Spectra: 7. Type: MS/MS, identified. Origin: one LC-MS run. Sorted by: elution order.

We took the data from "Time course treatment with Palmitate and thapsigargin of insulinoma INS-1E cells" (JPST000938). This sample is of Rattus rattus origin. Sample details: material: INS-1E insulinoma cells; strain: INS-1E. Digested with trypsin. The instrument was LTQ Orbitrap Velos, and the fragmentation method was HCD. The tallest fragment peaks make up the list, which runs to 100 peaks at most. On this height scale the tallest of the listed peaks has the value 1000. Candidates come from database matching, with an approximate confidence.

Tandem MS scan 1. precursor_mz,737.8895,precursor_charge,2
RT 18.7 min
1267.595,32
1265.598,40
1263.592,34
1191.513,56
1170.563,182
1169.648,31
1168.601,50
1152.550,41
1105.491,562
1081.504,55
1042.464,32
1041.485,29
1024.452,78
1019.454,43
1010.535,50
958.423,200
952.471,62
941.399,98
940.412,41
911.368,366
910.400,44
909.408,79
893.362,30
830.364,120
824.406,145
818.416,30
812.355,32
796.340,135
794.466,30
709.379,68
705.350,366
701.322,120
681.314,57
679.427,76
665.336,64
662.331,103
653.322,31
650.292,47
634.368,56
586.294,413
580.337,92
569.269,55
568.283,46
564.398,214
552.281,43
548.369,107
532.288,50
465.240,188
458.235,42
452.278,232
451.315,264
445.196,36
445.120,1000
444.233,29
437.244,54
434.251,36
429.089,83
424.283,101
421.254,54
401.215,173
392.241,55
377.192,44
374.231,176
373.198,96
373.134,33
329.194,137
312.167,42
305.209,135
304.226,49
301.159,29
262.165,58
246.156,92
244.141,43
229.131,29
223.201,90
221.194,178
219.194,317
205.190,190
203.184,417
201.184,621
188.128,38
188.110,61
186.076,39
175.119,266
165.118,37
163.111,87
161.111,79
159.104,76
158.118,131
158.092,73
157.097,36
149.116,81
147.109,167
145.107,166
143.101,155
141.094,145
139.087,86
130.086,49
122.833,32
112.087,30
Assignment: (+304.21)-C(+57.02)SEDDLK(+304.21) [strong]
Annotated peaks:
- 305.21: cleaved tag
- 437.24: a1
- 451.32: y1
- 465.24: b1
- 552.28: b2
- 564.40: y2
- 653.32: a3
- 679.43: y3
- 681.31: b3
- 794.47: y4
- 796.34: b4
- 893.36: b5-H2O
- 911.37: b5
- 1010.54: y6
- 1024.45: b6
Likely interfering peptide: (+304.21)-FQEDQEM(+15.99)AR (2+, m/z 737.35): y1 175.12, y2 246.16, b2 580.34, y5 650.29, b3 709.38, b4 824.41, b5 952.47, b6 1081.50

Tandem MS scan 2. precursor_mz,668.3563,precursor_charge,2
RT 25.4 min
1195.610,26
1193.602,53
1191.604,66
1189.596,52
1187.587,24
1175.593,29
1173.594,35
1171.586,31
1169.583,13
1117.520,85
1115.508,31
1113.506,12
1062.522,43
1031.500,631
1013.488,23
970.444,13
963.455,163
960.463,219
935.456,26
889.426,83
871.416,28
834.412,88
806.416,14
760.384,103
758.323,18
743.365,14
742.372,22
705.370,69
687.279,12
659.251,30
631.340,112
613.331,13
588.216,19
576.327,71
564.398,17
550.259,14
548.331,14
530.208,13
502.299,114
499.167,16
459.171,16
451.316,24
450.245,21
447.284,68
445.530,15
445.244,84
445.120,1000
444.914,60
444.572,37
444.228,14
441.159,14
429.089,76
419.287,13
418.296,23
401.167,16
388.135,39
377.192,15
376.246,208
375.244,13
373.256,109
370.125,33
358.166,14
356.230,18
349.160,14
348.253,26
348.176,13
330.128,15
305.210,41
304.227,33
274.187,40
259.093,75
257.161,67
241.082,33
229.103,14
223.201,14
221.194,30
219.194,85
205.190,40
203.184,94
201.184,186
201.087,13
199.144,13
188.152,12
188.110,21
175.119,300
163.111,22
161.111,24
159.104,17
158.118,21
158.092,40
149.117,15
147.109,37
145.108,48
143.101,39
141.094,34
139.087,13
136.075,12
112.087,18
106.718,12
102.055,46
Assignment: (+304.21)-AAEEEEVVR [very strong]
Annotated peaks:
- 102.06: E immonium
- 112.09: R-NH3 immonium
- 158.09: y1-NH3
- 175.12: y1
- 257.16: y2-NH3
- 274.19: y2
- 305.21: cleaved tag
- 330.13: int(AEE)
- 348.25: a1
- 356.23: y3-NH3
- 358.17: int(EEV)
- 370.13: int(EEE-H2O)
- 373.26: y3
- 376.25: b1
- 388.14: int(EEE)
- 419.29: a2
- 447.28: b2
- 459.17: int(AEEE)
- 502.30: y4
- 548.33: a3
- 576.33: b3
- 613.33: y5-H2O
- 631.34: y5
- 705.37: b4
- 742.37: y6-H2O
- 743.37: y6-NH3
- 760.38: y6
- 806.42: a5
- 834.41: b5
- 871.42: y7-H2O
- 889.43: y7
- 935.46: a6
- 960.46: y8
- 963.46: b6
- 1062.52: b7

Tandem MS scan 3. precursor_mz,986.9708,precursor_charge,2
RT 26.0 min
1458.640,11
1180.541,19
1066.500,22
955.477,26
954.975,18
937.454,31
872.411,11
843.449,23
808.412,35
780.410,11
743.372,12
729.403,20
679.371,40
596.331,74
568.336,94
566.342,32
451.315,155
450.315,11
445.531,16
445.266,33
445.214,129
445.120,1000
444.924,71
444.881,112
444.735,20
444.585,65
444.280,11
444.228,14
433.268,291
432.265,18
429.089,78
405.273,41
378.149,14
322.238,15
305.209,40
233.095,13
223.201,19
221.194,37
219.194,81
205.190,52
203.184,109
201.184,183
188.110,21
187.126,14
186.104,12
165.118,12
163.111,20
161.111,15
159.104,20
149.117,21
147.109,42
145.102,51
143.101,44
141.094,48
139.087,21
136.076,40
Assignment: (+304.21)-QYM(+15.99)EEENYDK(+304.21) [very strong]
Annotated peaks:
- 136.08: Y immonium
- 305.21: cleaved tag
- 405.27: a1
- 433.27: b1
- 451.32: y1
- 566.34: y2
- 568.34: a2
- 596.33: b2
- 679.37: b3-CH4SO
- 729.40: y3
- 743.37: b3
- 808.41: b4-CH4SO
- 843.45: y4
- 872.41: b4
- 937.45: b5-CH4SO
- 954.98: p-CH4SO^2+
- 955.48: p-CH4SO^2+ isotope
- 1066.50: b6-CH4SO
- 1180.54: b7-CH4SO
- 1458.64: b9-CH4SO

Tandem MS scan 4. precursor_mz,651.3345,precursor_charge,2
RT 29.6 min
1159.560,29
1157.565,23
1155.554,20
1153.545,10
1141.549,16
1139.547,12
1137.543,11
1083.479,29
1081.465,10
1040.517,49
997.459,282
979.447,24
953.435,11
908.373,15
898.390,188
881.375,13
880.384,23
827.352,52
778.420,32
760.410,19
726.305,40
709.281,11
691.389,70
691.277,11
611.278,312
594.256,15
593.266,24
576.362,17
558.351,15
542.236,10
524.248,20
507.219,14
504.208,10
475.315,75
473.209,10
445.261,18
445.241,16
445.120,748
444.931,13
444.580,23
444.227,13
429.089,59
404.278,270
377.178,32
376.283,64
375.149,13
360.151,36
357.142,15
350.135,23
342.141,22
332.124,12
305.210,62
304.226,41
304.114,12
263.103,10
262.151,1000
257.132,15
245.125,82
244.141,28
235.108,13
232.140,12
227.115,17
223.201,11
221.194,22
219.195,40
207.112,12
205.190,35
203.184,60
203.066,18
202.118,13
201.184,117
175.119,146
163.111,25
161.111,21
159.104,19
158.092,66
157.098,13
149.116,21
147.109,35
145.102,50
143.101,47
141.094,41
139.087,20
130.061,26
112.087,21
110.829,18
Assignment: (+304.21)-VATDSFDSR [very strong]
Annotated peaks:
- 112.09: R-NH3 immonium
- 158.09: y1-NH3
- 175.12: y1
- 203.07: int(DS)
- 207.11: int(SF-CO)
- 235.11: int(SF)
- 244.14: y2-H2O
- 245.13: y2-NH3
- 262.15: y2
- 263.10: int(FD)
- 304.11: int(TDS)
- 305.21: cleaved tag
- 332.12: int(DSF-H2O)
- 350.14: int(DSF)
- 360.15: y3-NH3
- 375.15: int(ATDS)
- 376.28: a1
- 377.18: y3
- 404.28: b1
- 475.32: b2
- 507.22: y4-NH3
- 524.25: y4
- 558.35: b3-H2O
- 576.36: b3
- 593.27: y5-H2O
- 594.26: y5-NH3
- 611.28: y5
- 691.39: b4
- 709.28: y6-NH3
- 726.31: y6
- 760.41: b5-H2O
- 778.42: b5
- 827.35: y7
- 880.38: y8-H2O
- 881.38: y8-H2O isotope
- 898.39: y8
- 1040.52: b7

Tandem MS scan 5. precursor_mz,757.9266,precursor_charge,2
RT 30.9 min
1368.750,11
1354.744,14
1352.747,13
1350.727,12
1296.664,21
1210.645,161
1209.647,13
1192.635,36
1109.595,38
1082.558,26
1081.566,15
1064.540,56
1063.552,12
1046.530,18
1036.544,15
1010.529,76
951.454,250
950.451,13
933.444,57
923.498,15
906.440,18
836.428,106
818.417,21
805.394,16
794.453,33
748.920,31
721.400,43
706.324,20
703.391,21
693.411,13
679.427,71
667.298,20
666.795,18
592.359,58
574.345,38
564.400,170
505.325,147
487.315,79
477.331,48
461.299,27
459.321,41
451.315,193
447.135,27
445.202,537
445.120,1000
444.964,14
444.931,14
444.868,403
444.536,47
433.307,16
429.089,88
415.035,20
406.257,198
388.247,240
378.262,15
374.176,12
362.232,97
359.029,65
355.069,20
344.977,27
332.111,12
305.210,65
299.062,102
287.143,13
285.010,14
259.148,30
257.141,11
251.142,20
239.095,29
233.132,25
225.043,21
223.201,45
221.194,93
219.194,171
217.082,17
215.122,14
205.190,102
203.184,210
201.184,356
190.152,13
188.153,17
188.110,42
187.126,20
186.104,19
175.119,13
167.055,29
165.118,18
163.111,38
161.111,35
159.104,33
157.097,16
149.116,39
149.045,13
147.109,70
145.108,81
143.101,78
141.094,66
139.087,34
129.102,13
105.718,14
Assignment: (+304.21)-TVSEDDLK(+304.21) [very strong]
Annotated peaks:
- 305.21: cleaved tag
- 332.11: int(SED)
- 378.26: a1
- 406.26: b1
- 433.31: y1-H2O
- 447.14: int(SEDD)
- 451.32: y1
- 477.33: a2
- 487.32: b2-H2O
- 505.33: b2
- 564.40: y2
- 574.35: b3-H2O
- 592.36: b3
- 679.43: y3
- 693.41: a4
- 703.39: b4-H2O
- 721.40: b4
- 748.92: p-H2O^2+
- 794.45: y4
- 818.42: b5-H2O
- 836.43: b5
- 923.50: y5
- 933.44: b6-H2O
- 951.45: b6
- 1010.53: y6
- 1036.54: a7
- 1046.53: b7-H2O
- 1064.54: b7
- 1109.60: y7

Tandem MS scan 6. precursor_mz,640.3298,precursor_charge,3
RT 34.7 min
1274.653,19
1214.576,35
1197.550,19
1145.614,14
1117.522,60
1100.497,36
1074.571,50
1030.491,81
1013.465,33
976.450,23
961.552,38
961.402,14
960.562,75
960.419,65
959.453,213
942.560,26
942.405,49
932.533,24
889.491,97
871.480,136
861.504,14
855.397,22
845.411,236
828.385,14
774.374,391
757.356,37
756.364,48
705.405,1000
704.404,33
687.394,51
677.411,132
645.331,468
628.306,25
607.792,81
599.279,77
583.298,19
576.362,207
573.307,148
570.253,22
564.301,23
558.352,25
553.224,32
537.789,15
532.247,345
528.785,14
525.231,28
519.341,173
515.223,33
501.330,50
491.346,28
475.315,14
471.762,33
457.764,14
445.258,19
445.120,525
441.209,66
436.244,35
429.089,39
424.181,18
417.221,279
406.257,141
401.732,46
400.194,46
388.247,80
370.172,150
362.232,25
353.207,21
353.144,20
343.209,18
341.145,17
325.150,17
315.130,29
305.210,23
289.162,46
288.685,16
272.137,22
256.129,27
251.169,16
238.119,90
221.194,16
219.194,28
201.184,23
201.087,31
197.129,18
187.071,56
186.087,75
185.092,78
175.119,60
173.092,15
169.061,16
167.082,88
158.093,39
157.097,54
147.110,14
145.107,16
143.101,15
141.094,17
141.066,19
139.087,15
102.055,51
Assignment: (+304.21)-TLGEPSANAEIDQNR [very strong]
Annotated peaks:
- 102.06: E immonium
- 157.10: int(PS-CO)
- 158.09: y1-NH3
- 167.08: int(PS-H2O)
- 169.06: int(GE-H2O)
- 173.09: int(AE-CO)
- 175.12: y1
- 185.09: int(PS)
- 186.09: int(AN)
- 187.07: int(GE)
- 201.09: int(AE)
- 238.12: int(PSA-H2O)
- 256.13: int(PSA)
- 272.14: y2-NH3
- 289.16: y2
- 305.21: cleaved tag
- 315.13: int(NAE)
- 370.17: int(PSAN)
- 400.19: y3-NH3
- 406.26: b1
- 417.22: y3
- 441.21: int(PSANA)
- 491.35: a2
- 501.33: b2-H2O
- 515.22: y4-NH3
- 519.34: b2
- 532.25: y4
- 558.35: b3-H2O
- 570.25: int(PSANAE)
- 576.36: b3
- 599.28: y11-NH3^2+
- 607.79: y11^2+
- 628.31: y5-NH3
- 645.33: y5
- 677.41: a4
- 687.39: b4-H2O
- 705.41: b4
- 756.36: y6-H2O
- 757.36: y6-H2O isotope
- 774.37: y6
- 828.39: y7-NH3
- 845.41: y7
- 861.50: a6
- 871.48: b6-H2O
- 889.49: b6
- 959.45: y8
- 1013.47: y9-NH3
- 1030.49: y9
- 1074.57: b8
- 1100.50: y10-NH3
- 1117.52: y10
- 1145.61: b9
- 1197.55: y11-NH3
- 1214.58: y11
- 1274.65: b10

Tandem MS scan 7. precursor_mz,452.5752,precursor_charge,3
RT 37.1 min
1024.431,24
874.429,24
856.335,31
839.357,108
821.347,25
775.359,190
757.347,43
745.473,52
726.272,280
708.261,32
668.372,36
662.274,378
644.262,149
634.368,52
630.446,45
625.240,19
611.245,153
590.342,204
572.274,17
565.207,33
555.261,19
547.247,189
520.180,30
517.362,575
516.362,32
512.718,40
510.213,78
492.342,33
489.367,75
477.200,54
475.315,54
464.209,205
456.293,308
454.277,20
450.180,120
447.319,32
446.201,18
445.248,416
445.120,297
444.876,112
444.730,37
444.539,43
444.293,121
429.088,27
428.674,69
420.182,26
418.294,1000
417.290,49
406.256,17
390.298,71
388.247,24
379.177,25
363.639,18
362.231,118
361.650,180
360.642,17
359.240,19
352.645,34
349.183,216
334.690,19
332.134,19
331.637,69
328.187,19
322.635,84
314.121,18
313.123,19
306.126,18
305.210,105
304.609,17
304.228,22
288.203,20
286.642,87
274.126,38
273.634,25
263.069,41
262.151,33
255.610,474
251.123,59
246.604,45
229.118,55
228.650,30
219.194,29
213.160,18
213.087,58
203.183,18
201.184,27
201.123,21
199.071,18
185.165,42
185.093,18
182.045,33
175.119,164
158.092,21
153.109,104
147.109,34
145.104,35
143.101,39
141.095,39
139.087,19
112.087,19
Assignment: (+304.21)-LVLDM(+15.99)DSSR [very strong]
Annotated peaks:
- 112.09: R-NH3 immonium
- 158.09: y1-NH3
- 175.12: y1
- 262.15: y2
- 274.13: y5-CH4SO^2+
- 305.21: cleaved tag
- 306.13: y5^2+
- 328.19: int(VLD)
- 331.64: y6-CH4SO^2+
- 332.13: y6-CH4SO^2+ isotope
- 349.18: y3
- 363.64: y6^2+
- 390.30: a1
- 418.29: b1
- 420.18: y7^2+
- 446.20: y4-H2O
- 464.21: y4
- 489.37: a2
- 517.36: b2
- 547.25: y5-CH4SO
- 611.25: y5
- 630.45: b3
- 662.27: y6-CH4SO
- 708.26: y6-H2O
- 726.27: y6
- 745.47: b4
- 775.36: y7-CH4SO
- 821.35: y7-H2O
- 839.36: y7
- 874.43: y8-CH4SO